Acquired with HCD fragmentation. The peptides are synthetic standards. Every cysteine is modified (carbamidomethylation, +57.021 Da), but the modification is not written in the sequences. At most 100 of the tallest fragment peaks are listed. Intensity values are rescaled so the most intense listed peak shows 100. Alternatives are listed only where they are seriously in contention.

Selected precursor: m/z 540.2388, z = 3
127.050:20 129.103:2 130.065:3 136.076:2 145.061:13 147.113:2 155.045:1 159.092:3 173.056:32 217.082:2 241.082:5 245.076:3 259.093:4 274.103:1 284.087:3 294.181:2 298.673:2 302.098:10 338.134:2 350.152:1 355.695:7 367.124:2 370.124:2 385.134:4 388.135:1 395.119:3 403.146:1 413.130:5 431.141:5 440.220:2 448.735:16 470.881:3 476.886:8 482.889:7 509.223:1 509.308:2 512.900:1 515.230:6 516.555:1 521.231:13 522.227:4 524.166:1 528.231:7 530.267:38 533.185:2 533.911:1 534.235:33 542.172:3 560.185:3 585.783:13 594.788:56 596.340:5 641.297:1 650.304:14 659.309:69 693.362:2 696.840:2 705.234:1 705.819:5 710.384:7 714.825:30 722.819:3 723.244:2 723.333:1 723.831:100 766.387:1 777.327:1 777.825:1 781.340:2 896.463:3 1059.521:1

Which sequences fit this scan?
GDEEEYWNSSKFK - 99%

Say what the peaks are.
y1-18: 129.10
imm. Y: 136.08
a2: 145.06
y1: 147.11
b2-18: 155.05
imm. W: 159.09
b2: 173.06
int. DE-28: 217.08
int. EE-18: 241.08
int. DE: 245.08
int. EE: 259.09
a3: 274.10
b3-18: 284.09
y2: 294.18
y5^2: 298.67
b3: 302.10
int. YW: 350.15
y6^2: 355.70
int. EEE-18: 370.12
int. EEE: 388.14
a4: 403.15
b4-18: 413.13
b4: 431.14
y7-17^2: 440.22
y7^2: 448.74
y11^3: 482.89
y4: 509.31
y12^3: 521.23
y8^2: 530.27
precursor-18^3: 534.24
b5-18: 542.17
b5: 560.19
y9-18^2: 585.78
y9^2: 594.79
y5: 596.34
y10-18^2: 650.30
y10^2: 659.31
y6-17: 693.36
b6-18: 705.23
y6: 710.38
y11-18^2: 714.83
b6: 723.24
y11^2: 723.83
y12^2: 781.34
y7: 896.46
y8: 1059.52